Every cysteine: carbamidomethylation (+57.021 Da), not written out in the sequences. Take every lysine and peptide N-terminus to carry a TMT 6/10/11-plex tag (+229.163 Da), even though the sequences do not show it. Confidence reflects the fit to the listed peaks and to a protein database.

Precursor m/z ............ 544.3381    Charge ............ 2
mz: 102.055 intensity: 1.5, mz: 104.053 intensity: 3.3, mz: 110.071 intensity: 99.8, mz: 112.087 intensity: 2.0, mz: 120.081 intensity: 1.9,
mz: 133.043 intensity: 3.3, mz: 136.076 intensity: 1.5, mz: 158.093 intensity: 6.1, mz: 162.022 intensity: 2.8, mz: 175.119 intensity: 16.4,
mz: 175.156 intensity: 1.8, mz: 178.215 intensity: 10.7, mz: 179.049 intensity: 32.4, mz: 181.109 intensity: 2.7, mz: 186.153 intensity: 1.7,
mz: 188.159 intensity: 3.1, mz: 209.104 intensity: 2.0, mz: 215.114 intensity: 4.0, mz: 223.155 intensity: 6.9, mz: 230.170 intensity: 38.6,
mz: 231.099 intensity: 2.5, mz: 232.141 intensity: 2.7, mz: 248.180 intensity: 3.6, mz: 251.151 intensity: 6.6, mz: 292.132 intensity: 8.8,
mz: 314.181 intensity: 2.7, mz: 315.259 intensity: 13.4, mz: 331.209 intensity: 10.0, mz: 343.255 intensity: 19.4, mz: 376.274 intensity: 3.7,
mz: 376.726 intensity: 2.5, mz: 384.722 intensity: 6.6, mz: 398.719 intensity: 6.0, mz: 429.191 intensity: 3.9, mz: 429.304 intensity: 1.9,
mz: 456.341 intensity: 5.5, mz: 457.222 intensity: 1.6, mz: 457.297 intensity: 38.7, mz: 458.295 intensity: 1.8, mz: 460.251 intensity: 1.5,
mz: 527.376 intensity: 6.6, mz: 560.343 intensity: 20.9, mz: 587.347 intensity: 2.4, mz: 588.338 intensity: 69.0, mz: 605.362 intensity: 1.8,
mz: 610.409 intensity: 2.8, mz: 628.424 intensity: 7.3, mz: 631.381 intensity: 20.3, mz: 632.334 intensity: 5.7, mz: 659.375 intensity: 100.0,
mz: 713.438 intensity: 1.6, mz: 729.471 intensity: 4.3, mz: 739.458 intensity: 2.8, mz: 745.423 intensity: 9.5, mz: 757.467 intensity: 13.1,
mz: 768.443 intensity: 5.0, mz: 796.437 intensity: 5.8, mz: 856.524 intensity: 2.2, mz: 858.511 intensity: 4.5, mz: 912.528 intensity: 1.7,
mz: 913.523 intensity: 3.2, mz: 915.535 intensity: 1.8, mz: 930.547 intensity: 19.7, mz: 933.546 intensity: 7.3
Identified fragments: y1 (175.119) | y2 (232.141) | y3 (331.209) | y4 (460.251) | y6 (632.334) | y7 (745.423) | b1 (343.255) | b2 (456.341) | b3 (527.376) | b4 (628.424) | b5 (757.467) | y1-NH3 (158.093) | y2-NH3 (215.114) | y3-NH3 (314.181) | b4-H2O (610.409) | b5-H2O (739.458) | a1 (315.259) | a5 (729.471) | immonium E (102.055) | immonium R-NH3 (112.087) | intact tag (230.170)
Best candidate: LLATEVGR
Conf.: 99%
Theoretical neutral mass: 1086.6600 Da; Precursor error: +1.5 ppm; Intensity explained: 25%; Cleavages seen: 7 of 7; Residues whose order the peaks leave open: none

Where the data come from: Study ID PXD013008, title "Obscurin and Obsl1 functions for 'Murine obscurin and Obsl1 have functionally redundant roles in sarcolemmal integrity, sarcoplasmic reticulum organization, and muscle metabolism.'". This one is from Mus musculus. Sample conditions: run type: fraction series; material: soleus muscle. The peptides come from proteins digested with trypsin. Spectra from LTQ Orbitrap Elite, fragmentation method HCD.